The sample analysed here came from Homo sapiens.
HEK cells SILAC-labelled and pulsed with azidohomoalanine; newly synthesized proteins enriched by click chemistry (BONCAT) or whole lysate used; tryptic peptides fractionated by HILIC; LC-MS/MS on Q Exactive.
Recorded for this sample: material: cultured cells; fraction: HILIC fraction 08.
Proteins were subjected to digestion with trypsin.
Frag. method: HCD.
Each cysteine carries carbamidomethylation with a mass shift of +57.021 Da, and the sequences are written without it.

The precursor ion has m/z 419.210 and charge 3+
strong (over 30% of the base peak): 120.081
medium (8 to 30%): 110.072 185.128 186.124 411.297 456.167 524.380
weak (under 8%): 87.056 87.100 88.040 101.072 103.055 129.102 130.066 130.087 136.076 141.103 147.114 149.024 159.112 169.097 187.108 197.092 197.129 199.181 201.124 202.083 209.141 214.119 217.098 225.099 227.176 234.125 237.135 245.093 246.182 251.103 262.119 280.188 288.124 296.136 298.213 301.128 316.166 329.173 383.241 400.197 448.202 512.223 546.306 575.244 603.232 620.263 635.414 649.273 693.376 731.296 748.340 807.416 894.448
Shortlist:
1) FN[Deamidated]VSNFYHVK: 50%
2) FNVSNFYHVK at M+1: 45%
Deamidation and a 13C precursor both add about 1 Da.
Source protein: RING-type E3 ubiquitin-protein ligase PPIL2 (PPIL2, Q13356)
Peak labels (best match): 147.114: y1 | 246.182: y2 | 383.241: y3 | 546.306: y4 | 693.376: y5 | 807.416: y6 | 894.448: y7 | 129.102: y1-H2O | 130.087: y1-NH3 | 245.093: b2-H2O | 159.112: int(VS-CO) | 169.097: int(VS-H2O) | 187.108: int(VS) | 202.083: int(SN) | 209.141: int(HV-CO) | 234.125: int(NF-CO) | 237.135: int(HV) | 262.119: int(NF) | 301.128: int(YH) | 400.197: int(YHV) | 448.202: int(FYH) | 87.056: N immonium | 110.072: H immonium | 120.081: F immonium | 136.076: Y immonium